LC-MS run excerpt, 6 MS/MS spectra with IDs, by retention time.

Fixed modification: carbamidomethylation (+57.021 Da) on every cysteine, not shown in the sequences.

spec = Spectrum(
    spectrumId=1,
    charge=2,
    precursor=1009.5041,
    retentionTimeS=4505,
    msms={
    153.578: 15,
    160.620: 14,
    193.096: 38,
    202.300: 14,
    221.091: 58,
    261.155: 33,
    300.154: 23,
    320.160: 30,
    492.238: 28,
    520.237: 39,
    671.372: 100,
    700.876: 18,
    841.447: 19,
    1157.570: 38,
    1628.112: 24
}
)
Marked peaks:
| m/z | ion |
|---|---|
| 261.16 | y2 |
| 671.37 | y6 |
| 1157.57 | y11 |
| 221.09 | b2 |
| 320.16 | b3 |
| 520.24 | b5 |
| 193.10 | a2 |
| 300.15 | int(VEA) |
Interpretation: GYVEALLDGAKDDPEALNK
Confidence: very likely
Elemental formula: C88H140N22O32
Bonds covered: 6 of 18
Organism: Nitrospira moscoviensis

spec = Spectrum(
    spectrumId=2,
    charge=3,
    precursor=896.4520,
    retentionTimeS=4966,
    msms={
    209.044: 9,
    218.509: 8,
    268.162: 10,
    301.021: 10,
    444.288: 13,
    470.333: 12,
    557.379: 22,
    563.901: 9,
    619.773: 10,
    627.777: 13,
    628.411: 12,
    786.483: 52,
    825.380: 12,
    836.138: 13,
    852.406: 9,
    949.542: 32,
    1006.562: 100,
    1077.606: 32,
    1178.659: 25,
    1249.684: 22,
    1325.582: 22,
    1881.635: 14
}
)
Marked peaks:
| m/z | ion |
|---|---|
| 444.29 | y4 |
| 557.38 | y5 |
| 628.41 | y6 |
| 786.48 | y8 |
| 949.54 | y9 |
| 1006.56 | y10 |
| 1077.61 | y11 |
| 1178.66 | y12 |
| 1249.68 | y13 |
| 852.41 | b8 |
| 627.78 | b12^2+ |
| 1325.58 | b13 |
Interpretation: DGQTVLTHCNAGALATAGYGTALGVIR
Confidence: very likely
Elemental formula: C114H187N35O38S
Bonds covered: 12 of 26
Organism: Nitrospira moscoviensis

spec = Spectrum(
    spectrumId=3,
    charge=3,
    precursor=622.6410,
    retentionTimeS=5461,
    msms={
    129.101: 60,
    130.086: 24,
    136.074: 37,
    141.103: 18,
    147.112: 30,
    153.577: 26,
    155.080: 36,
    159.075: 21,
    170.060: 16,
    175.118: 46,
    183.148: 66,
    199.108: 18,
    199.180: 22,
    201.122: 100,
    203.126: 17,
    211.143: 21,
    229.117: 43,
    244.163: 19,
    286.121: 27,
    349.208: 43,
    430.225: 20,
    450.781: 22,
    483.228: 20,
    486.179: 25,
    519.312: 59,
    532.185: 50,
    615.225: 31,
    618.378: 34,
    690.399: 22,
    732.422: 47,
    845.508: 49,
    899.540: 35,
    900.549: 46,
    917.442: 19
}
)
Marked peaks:
| m/z | ion |
|---|---|
| 147.11 | y1 |
| 349.21 | y3 |
| 519.31 | y5 |
| 618.38 | y6 |
| 732.42 | y7 |
| 845.51 | y8 |
| 159.08 | b2 |
| 129.10 | y1-H2O |
| 130.09 | y1-NH3 |
| 286.12 | int(MPG) |
| 532.19 | int(PGMMD) |
Interpretation: ASMPGMMDTVLNVGLTTK
Confidence: very likely
Elemental formula: C78H136N20O26S3
Bonds covered: 7 of 17
Organism: Nitrospira moscoviensis

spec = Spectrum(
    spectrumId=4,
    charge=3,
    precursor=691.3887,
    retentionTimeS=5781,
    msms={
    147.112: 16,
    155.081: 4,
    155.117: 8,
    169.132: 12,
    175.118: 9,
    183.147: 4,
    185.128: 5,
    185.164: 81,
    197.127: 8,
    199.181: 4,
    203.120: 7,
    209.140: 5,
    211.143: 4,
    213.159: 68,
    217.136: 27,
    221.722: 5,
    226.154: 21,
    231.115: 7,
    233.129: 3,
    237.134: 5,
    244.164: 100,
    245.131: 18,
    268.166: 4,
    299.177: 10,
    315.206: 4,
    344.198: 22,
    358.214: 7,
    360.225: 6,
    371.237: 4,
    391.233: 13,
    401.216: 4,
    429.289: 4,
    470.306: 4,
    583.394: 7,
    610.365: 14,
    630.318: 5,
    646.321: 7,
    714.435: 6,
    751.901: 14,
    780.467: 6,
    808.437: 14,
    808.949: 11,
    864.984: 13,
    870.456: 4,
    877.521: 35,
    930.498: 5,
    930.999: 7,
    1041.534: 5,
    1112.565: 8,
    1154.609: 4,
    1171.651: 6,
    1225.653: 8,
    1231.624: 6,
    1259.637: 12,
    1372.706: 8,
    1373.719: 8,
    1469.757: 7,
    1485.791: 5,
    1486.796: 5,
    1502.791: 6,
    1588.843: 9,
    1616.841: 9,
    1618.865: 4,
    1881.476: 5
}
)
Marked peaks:
| m/z | ion |
|---|---|
| 147.11 | y1 |
| 244.16 | y2 |
| 391.23 | y3 |
| 1502.79 | y14 |
| 751.90 | y14^2+ |
| 808.44 | y15^2+ |
| 864.98 | y16^2+ |
| 930.50 | y17^2+ |
| 213.16 | b2 |
| 344.20 | b3 |
| 226.15 | y2-H2O |
| 185.16 | a2 |
| 185.13 | int(IA) |
| 203.12 | int(VM-CO) |
| 217.14 | int(ML-CO) |
| 231.12 | int(VM) |
| 245.13 | int(ML) |
| 358.21 | int(MLL) |
| 931.00 | y17^2+ isotope |
Interpretation: IVMLLGNADSIRDVIAFPK
Confidence: very likely
Elemental formula: C94H158N24O26S
Bonds covered: 7 of 18
Organism: Nitrospira moscoviensis

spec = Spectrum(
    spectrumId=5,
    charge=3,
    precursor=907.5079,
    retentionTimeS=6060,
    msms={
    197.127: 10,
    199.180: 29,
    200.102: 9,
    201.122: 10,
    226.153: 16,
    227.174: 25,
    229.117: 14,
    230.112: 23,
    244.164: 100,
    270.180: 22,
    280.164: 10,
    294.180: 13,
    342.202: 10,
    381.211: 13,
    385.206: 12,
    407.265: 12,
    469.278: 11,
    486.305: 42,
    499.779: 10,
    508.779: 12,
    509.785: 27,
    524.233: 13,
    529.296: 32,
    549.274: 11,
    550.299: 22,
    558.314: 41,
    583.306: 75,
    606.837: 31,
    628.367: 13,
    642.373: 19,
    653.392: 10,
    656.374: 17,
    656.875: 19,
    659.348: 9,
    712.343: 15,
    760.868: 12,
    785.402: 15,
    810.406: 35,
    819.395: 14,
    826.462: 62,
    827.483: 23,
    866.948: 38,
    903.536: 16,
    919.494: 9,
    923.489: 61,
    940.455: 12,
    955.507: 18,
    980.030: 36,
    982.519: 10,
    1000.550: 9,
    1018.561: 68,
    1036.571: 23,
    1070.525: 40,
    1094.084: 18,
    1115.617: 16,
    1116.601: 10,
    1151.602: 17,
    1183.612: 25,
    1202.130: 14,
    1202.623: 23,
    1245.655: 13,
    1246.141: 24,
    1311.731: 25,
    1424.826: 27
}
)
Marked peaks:
| m/z | ion |
|---|---|
| 244.16 | y2 |
| 529.30 | y5 |
| 628.37 | y6 |
| 826.46 | y8 |
| 955.51 | y9 |
| 1070.53 | y10 |
| 1183.61 | y11 |
| 270.18 | b3 |
| 469.28 | b5 |
| 653.39 | b7 |
| 903.54 | b9 |
| 1018.56 | b10 |
| 509.79 | b10^2+ |
| 1115.62 | b11 |
| 558.31 | b11^2+ |
| 606.84 | b12^2+ |
| 1311.73 | b13 |
| 656.37 | b13^2+ |
| 1424.83 | b14 |
| 226.15 | y2-H2O |
| 583.31 | y11-H2O^2+ |
| 1000.55 | b10-H2O |
| 1116.60 | b22-NH3^2+ |
| 197.13 | int(PV) |
| 199.18 | int(LL-CO) |
| 200.10 | int(AQ) |
| 201.12 | int(TV) |
| 227.17 | int(LL) |
| 229.12 | int(LD) |
| 294.18 | int(PPV) |
| 342.20 | int(ILD) |
| 385.21 | int(VGLD) |
| 407.27 | int(PPVL) |
| 656.88 | b13^2+ isotope |
Interpretation: VGLAQALLHDPPVLILDEPTVGLDPK
Confidence: near certain
Elemental formula: C125H206N30O37
Bonds covered: 16 of 25
Organism: Nitrospira moscoviensis

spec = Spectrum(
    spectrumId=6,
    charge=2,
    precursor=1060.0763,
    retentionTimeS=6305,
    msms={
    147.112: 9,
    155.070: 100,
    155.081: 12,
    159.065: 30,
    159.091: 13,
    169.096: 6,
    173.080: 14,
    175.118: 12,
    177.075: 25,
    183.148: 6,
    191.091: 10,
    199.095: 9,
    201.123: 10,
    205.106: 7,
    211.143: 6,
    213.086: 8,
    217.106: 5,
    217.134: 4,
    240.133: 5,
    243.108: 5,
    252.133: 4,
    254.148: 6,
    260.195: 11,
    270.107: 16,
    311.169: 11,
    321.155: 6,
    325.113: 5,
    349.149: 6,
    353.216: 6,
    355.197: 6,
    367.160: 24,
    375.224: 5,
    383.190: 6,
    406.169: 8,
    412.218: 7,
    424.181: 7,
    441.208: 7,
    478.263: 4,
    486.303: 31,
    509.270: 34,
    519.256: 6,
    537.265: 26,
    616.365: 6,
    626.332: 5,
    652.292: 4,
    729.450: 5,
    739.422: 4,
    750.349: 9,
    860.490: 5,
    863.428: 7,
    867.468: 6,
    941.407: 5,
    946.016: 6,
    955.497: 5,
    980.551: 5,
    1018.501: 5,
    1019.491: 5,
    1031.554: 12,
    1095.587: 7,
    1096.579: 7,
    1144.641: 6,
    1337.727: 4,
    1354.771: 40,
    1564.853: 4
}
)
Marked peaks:
| m/z | ion |
|---|---|
| 147.11 | y1 |
| 260.20 | y2 |
| 375.22 | y3 |
| 616.37 | y5 |
| 729.45 | y6 |
| 860.49 | y7 |
| 1031.55 | y9 |
| 1144.64 | y10 |
| 1354.77 | y12 |
| 946.02 | y18^2+ |
| 383.19 | b4 |
| 652.29 | b7 |
| 1337.73 | y12-NH3 |
| 201.12 | a2 |
| 355.20 | a4 |
Interpretation: DLPGPDGLPLLGNMLQLDLK
Confidence: near certain
Elemental formula: C95H159N23O29S
Bonds covered: 12 of 19
Organism: Nitrospira moscoviensis

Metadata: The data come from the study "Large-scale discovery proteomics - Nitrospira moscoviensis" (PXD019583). The sample derives from Nitrospira moscoviensis. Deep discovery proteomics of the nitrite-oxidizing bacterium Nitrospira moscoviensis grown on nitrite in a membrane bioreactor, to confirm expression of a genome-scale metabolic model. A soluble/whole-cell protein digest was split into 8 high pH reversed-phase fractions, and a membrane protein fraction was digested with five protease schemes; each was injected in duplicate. The sample: run type: fraction series; strain: M-1; genome: NZ_CP011801.1; material: cells; medium: NOB mineral salts medium with nitrite; setting: membrane bioreactor, steady state; extract: soluble protein fraction, high pH reversed-phase fractionated; fraction: high pH fraction 8. Protease: trypsin. The instrument in this experiment was Q Exactive.